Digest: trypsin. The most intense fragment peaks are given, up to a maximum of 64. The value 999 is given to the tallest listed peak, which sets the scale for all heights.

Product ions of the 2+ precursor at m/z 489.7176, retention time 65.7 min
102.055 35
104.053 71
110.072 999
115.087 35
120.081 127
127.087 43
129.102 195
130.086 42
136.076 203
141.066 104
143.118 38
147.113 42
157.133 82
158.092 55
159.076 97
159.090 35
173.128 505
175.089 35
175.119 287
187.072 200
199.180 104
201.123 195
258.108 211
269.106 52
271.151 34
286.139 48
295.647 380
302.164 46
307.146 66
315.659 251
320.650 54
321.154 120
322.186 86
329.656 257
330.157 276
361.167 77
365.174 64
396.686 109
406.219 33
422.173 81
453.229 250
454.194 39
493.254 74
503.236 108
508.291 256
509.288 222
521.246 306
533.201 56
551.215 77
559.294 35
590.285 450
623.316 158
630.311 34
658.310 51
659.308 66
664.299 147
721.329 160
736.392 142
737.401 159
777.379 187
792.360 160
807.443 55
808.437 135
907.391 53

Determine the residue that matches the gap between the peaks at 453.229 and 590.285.
Subtraction gives 137.056, which matches the residue mass of histidine (H) (137.059).

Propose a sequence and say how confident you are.
ADAMHMFR
Est. probability: 99%
Other contenders: none close

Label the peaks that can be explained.
175.12 [y1], 322.19 [y2], 453.23 [y3], 590.29 [y4], 295.65 [y4^2], 721.33 [y5], 361.17 [y5^2], 792.36 [y6], 396.69 [y6^2], 907.39 [y7], 454.19 [y7^2], 187.07 [b2], 258.11 [b3], 158.09 [y1-NH3], 159.08 [a2], 269.11 [internal MH], 104.05 [M immonium], 110.07 [H immonium], 120.08 [F immonium]
Probable second peptide in the scan: RNYSHALDGLYR, 3+, precursor 488.92. Ions: 271.15 [b2], 508.29 [y4], 521.25 [b4], 623.32 [y5], 658.31 [b5]